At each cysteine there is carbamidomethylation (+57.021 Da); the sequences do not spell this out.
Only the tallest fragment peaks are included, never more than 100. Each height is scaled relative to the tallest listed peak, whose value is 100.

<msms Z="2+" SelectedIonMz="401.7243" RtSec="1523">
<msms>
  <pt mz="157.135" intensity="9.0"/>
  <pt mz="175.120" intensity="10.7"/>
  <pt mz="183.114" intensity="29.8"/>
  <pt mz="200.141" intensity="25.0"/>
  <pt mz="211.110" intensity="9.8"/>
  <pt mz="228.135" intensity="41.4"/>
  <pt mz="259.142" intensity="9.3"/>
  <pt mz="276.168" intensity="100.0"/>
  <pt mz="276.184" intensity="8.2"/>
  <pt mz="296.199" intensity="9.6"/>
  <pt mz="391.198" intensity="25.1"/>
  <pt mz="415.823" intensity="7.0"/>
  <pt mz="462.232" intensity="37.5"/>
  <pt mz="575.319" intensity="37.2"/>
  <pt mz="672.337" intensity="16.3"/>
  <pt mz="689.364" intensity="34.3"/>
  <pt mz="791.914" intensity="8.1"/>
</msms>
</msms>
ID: LNIADTR
Reliability: almost certain
Other contenders: none
Modifications: none
Formula: C33H59N11O12
Intensity explained: 83%
Backbone bonds with an ion: 6 of 6
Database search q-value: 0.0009
Order not fixed by the main ion series: none
Interpreted peaks: 276.168 [y2], 228.135 [b2], 462.232 [y4], 575.319 [y5], 689.364 [y6], 391.198 [y3], 200.141 [a2], 672.337 [y6-NH3], 175.120 [y1], 211.110 [b2-NH3], 259.142 [y2-NH3]

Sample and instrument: Taxonomy: Trichoplusia ni. Digested with trypsin. MS instrument: Orbitrap Exploris 480 | fragmentation: HCD.